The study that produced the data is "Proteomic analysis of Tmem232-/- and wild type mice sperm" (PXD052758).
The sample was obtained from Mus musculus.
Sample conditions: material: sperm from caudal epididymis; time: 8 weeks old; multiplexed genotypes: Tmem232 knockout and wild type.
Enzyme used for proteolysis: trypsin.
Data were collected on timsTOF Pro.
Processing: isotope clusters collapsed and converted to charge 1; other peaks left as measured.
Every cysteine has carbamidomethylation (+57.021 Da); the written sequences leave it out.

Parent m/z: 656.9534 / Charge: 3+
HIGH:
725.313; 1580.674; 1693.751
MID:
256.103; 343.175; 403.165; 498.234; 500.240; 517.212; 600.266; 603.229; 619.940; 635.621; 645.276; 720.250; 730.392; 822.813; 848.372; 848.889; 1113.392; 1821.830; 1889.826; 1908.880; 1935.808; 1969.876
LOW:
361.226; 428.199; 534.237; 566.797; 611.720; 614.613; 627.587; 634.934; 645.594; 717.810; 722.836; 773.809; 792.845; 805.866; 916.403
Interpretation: MQIM[+15.9949]CCRNEPLCNKV, 30% / M[+15.9949]QIMCCRNEPLCNKV, 30% / something else, 40%
Precursor neutral mass: 1967.838 Da
Assignments under the best match:
ion	m/z
b11²⁺	725.313
y6	730.392
p-CH4SO³⁺	635.621
b9-NH3²⁺	611.720